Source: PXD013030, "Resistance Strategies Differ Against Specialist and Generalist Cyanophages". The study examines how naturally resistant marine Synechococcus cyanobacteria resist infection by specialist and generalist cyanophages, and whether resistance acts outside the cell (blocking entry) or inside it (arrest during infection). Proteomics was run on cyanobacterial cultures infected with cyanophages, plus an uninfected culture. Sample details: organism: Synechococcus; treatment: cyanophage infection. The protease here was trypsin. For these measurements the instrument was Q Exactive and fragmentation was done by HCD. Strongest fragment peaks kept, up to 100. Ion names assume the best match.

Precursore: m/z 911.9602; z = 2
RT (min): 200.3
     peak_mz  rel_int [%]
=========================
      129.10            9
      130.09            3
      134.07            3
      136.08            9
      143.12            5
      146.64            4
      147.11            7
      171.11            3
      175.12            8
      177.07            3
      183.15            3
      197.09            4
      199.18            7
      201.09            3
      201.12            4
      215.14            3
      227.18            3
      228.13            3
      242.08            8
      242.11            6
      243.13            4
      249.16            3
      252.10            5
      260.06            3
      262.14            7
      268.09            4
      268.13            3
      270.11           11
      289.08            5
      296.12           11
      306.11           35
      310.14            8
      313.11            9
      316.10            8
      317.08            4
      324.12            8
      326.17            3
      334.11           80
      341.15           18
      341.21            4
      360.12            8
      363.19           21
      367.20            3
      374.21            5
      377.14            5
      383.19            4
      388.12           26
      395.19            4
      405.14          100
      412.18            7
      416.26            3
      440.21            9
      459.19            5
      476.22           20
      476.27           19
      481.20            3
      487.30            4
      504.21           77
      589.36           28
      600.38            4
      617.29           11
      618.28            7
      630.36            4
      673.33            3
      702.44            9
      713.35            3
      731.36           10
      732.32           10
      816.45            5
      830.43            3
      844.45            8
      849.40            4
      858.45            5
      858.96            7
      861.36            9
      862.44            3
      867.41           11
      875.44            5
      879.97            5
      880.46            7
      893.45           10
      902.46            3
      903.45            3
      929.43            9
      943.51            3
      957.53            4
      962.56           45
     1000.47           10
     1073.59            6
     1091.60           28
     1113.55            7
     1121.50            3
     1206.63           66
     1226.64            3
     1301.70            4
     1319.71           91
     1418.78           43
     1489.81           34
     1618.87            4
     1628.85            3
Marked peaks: b3 = 405.14 | y11 = 1319.71 | b2 = 334.11 | b4 = 504.21 | y10 = 1206.63 | y8 = 962.56 | y12 = 1418.78 | a2 = 306.11 | y13 = 1489.81 | y5 = 589.36 | y9 = 1091.60 | y3 = 363.19 | a4 = 476.22 | y4 = 476.27 | b3-CH4SO = 341.15 | b2-CH4SO = 270.11 | b5 = 617.29 | b6 = 732.32 | y6 = 702.44 | b4-CH4SO = 440.21 | Y immonium = 136.08 | b7 = 861.36 | y1-H2O = 129.10 | b2-H2O = 316.10 | y2 = 262.14 | internal-IL-CO = 199.18 | y1 = 147.11 | parent-CH4SO 2+ 13C = 880.46 | y9-H2O = 1073.59 | internal-PYI = 374.21 | internal-AV-CO = 143.12 | a3 = 377.14 | parent-CH4SO 2+ = 879.97 | y14 = 1618.87 | internal-PYILL = 600.38 | y11-H2O = 1301.70 | y1-NH3 = 130.09 | internal-IL = 227.18 | a1 = 177.07 | parent-NH3 2+ = 903.45 | internal-AV = 171.11 | internal-EA = 201.09 | internal-LT = 215.14
Proposed peptides: {"[Carbamidomethyl]-M[Oxidation]EAVLDEPYILLTDK": "75%", "M[Oxidation]E[Carbamidomethyl]AVLDEPYILLTDK": "15%"}
The peaks do not settle the modification site.
Measured neutral mass: 1821.906 Da